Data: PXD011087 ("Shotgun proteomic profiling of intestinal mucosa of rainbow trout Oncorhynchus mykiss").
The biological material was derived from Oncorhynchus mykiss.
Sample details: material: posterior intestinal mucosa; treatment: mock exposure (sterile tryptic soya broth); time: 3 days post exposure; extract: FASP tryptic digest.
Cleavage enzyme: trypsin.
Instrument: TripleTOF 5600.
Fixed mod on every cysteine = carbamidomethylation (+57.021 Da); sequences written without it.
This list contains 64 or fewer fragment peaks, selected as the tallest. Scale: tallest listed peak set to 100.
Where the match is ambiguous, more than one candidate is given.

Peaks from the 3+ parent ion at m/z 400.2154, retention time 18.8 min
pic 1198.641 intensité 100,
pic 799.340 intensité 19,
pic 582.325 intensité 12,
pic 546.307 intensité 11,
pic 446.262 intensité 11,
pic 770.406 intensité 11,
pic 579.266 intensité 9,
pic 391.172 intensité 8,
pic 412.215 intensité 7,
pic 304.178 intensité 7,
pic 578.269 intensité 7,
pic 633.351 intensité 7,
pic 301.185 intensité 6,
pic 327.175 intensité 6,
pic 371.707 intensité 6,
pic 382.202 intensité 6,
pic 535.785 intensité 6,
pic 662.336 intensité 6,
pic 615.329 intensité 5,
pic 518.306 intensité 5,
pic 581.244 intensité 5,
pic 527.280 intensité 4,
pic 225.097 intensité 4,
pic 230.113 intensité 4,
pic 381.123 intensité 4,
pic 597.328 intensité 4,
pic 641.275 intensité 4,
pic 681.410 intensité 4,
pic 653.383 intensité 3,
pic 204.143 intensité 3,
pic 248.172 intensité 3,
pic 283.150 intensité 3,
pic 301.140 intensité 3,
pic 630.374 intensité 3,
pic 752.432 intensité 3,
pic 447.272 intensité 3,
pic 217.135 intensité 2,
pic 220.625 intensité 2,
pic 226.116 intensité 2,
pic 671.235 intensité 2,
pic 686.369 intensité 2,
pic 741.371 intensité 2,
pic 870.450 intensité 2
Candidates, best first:
1. RFLESHQPGK [fairly confident]
Formula: C53H83N17O15
Precursor error: -0.9 ppm
Matched intensity: 50%
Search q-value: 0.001
Fragment ions:
y3: 301.185
y6^2: 327.175
b2: 304.178
b4: 546.307
b5: 633.351
b6: 770.406
y4-NH3: 412.215
b5-H2O: 615.329
precursor: 1198.641